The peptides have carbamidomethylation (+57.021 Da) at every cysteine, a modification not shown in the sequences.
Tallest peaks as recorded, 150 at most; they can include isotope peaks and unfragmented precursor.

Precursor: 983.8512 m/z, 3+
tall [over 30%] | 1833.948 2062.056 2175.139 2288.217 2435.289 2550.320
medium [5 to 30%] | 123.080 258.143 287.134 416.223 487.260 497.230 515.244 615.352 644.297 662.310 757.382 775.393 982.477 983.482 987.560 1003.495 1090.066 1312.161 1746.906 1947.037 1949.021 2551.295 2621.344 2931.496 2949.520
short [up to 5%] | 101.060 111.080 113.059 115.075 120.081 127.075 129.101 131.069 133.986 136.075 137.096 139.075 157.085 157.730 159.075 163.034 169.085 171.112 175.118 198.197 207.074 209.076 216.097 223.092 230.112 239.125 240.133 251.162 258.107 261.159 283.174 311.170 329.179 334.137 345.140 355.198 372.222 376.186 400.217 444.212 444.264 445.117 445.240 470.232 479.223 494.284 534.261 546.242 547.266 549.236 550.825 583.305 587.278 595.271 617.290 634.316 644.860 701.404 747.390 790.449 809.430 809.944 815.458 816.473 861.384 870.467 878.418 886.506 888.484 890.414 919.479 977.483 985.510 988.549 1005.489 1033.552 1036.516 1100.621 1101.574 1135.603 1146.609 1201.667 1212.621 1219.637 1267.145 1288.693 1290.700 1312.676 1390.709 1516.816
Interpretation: LGSAADFLLDISETDLSTLTASIKAPSGR
Estimated confidence: very strong, 99%
Chemical formula: C128H213N33O46 | Theoretical neutral mass: 2948.5342 Da | Precursor error: -0.8 ppm | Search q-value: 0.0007 | Protein match: Filamin-B (Flnb, Q80X90) | Residues: 1920-1948 | Taxon: Mus musculus | Observed mass: 2948.532 Da | Order taken from the database: L1-G2, S22-I23, P26-G28
Peak assignments: [(175.118, "y1 +R"), (416.223, "y4 +PSG"), (487.260, "y5 +A"), (615.352, "y6 +K"), (815.458, "y8 +SI"), (886.506, "y9 +A"), (987.560, "y10 +T"), (494.284, "y10²⁺"), (1100.621, "y11 +L"), (550.825, "y11²⁺"), (1201.667, "y12 +T"), (1288.693, "y13 +S"), (644.860, "y13²⁺"), (701.404, "y14²⁺ +L"), (1516.816, "y15 +D"), (809.430, "y16²⁺ +T"), (1746.906, "y17 +E"), (1833.948, "y18 +S"), (1947.037, "y19 +I"), (2062.056, "y20 +D"), (2175.139, "y21 +L"), (2288.217, "y22 +L"), (2435.289, "y23 +F"), (2550.320, "y24 +D"), (2621.344, "y25 +A"), (171.112, "b2 +LG"), (258.143, "b3 +S"), (329.179, "b4 +A"), (400.217, "b5 +A"), (515.244, "b6 +D"), (662.310, "b7 +F"), (775.393, "b8 +L"), (888.484, "b9 +L"), (1003.495, "b10 +D"), (470.232, "y5-NH3"), (1135.603, "y22-H2O²⁺"), (1267.145, "y24-NH3²⁺"), (240.133, "b3-H2O"), (311.170, "b4-H2O"), (497.230, "b6-H2O"), (644.297, "b7-H2O"), (757.382, "b8-H2O"), (870.467, "b9-H2O"), (985.510, "b10-H2O"), (372.222, "a5"), (634.316, "a7"), (2949.520, "parent"), (159.075, "int SA"), (216.097, "int GSA"), (230.112, "int SAA"), (258.107, "int AAD"), (261.159, "int FL"), (287.134, "int GSAA"), (334.137, "int ADF"), (345.140, "int SAAD"), (376.186, "int DFL"), (120.081, "Imm-F")]

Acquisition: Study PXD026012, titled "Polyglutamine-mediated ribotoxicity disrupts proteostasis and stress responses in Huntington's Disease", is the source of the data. The study covers Homo sapiens and Mus musculus. Digestion of the proteins employed trypsin. Fragment m/z values are singly charged equivalents where a charge could be assigned, and as recorded otherwise.